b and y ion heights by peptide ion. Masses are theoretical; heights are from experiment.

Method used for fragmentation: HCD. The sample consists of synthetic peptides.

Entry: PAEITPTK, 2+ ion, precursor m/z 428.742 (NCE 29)
147.113;29 (y1)
169.097;51 (b2)
248.160;9 (y2)
298.140;36 (b3)
345.213;100 (y3)
411.224;13 (b4)
446.261;30 (y4)
512.271;14 (b5)
559.345;16 (y5)
609.324;3 (b6)
688.388;50 (y6)
710.372;1 (b7)
759.425;76 (y7)

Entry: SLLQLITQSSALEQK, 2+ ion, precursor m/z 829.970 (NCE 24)
147.113;6 (y1)
201.123;19 (b2)
275.171;13 (y2)
314.207;17 (b3)
404.214;18 (y3)
442.266;25 (b4)
517.298;13 (y4)
555.350;45 (b5)
588.335;8 (y5)
668.434;22 (b6)
673.370;13 (y12²⁺)
675.367;16 (y6)
729.912;12 (y13²⁺)
762.399;35 (y7)
769.482;8 (b7)
890.458;23 (y8)
897.540;5 (b8)
984.572;6 (b9)
991.505;100 (y9)
1104.589;68 (y10)
1142.642;2 (b11)
1217.674;39 (y11)
1255.726;4 (b12)
1345.732;13 (y12)
1384.768;3 (b13)
1458.816;2 (y13)
1512.827;1 (b14)

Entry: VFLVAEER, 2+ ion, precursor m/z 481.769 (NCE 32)
175.119;11 (y1)
247.144;50 (b2)
304.162;19 (y2)
360.228;11 (b3)
433.204;5 (y3)
504.241;45 (y4)
603.310;63 (y5)
716.394;100 (y6)
863.462;21 (y7)

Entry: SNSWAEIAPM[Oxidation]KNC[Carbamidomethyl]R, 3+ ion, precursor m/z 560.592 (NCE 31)
175.119;6 (y1)
202.082;53 (b2)
289.114;16 (b3)
335.150;2 (y2)
362.665;2 (y5²⁺)
411.191;58 (y6²⁺)
446.710;29 (y7²⁺)
449.193;7 (y3)
475.194;2 (b4)
503.252;19 (y8²⁺)
567.773;27 (y9²⁺)
577.287;9 (y4)
603.292;100 (y10²⁺)
696.332;31 (y11²⁺)
724.323;3 (y5)
739.848;41 (y12²⁺)
788.357;2 (b7)
796.869;1 (y13²⁺)
821.376;47 (y6)
892.413;21 (y7)
1005.497;7 (y8)
1134.539;4 (y9)
1205.577;4 (y10)

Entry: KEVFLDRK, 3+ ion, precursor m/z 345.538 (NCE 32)
147.113;7 (y1)
152.111;23 (y2²⁺)
258.145;13 (b2)
266.166;3 (y4²⁺)
303.214;49 (y2)
339.700;11 (y5²⁺)
357.213;25 (b3)
389.235;2 (y6²⁺)
418.241;100 (y3)
444.751;5 (b7²⁺)
504.282;12 (b4)
531.325;81 (y4)
678.393;66 (y5)
777.462;5 (y6)

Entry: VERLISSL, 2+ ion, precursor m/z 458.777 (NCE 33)
132.102;100 (y1)
219.134;89 (y2)
229.118;10 (b2)
249.655;4 (b4²⁺)
306.166;10 (y3)
349.713;3 (b6²⁺)
385.219;47 (b3)
393.229;2 (b7²⁺)
498.303;58 (b4)
611.388;96 (b5)
688.435;28 (y6)
698.420;76 (b6)
785.452;79 (b7)
817.478;38 (y7)

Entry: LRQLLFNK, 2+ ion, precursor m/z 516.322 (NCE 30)
147.113;39 (y1)
256.171;3 (b4²⁺)
261.156;55 (y2)
270.192;9 (b2)
312.713;4 (b5²⁺)
398.251;7 (b3)
408.224;25 (y3)
459.780;1 (y7²⁺)
511.335;36 (b4)
521.308;9 (y4)
624.419;100 (b5)
634.392;1 (y5)
762.451;4 (y6)
771.488;93 (b6)
885.531;55 (b7)

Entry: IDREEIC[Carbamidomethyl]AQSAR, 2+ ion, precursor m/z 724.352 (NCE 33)
175.119;20 (y1)
246.156;2 (y2)
333.188;3 (y3)
385.219;9 (b3)
458.713;2 (b7²⁺)
461.247;3 (y4)
514.262;4 (b4)
532.284;6 (y5)
558.261;1 (b9²⁺)
601.777;11 (b10²⁺)
610.296;100 (y10²⁺)
643.305;11 (b5)
667.810;6 (y11²⁺)
692.314;18 (y6)
756.389;7 (b6)
805.398;19 (y7)
916.419;6 (b7)
934.441;13 (y8)
987.456;7 (b8)
1063.484;18 (y9)
1115.515;8 (b9)
1202.547;7 (b10)
1273.584;7 (b11)

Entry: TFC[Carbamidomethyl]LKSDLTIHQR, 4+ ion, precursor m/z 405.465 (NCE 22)
220.622;9 (y3²⁺)
249.123;5 (b2)
277.164;3 (y4²⁺)
303.178;3 (y2)
327.688;3 (y5²⁺)
384.230;8 (y6²⁺)
404.235;5 (y10³⁺)
440.236;14 (y3)
441.743;1 (y7²⁺)
457.578;100 (y11³⁺)
485.259;9 (y8²⁺)
506.601;99 (y12³⁺)
549.307;5 (y9²⁺)
553.320;5 (y4)
605.849;7 (y10²⁺)
654.368;3 (y5)
685.864;2 (y11²⁺)
965.476;2 (b8)

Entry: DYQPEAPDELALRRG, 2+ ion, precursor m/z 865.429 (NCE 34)
232.140;5 (y2)
279.098;18 (b2)
388.242;2 (y3)
407.156;13 (b3)
407.748;26 (y7²⁺)
501.326;2 (y4)
504.209;2 (b4)
513.788;9 (y9²⁺)
549.307;43 (y10²⁺)
572.363;1 (y5)
613.828;2 (y11²⁺)
633.251;2 (b5)
662.354;65 (y12²⁺)
685.447;8 (y6)
704.289;3 (b6)
726.384;7 (y13²⁺)
807.915;100 (y14²⁺)
814.489;29 (y7)
827.913;3 (b14²⁺)
1026.569;11 (y9)
1097.606;5 (y10)
1226.649;1 (y11)
1323.702;15 (y12)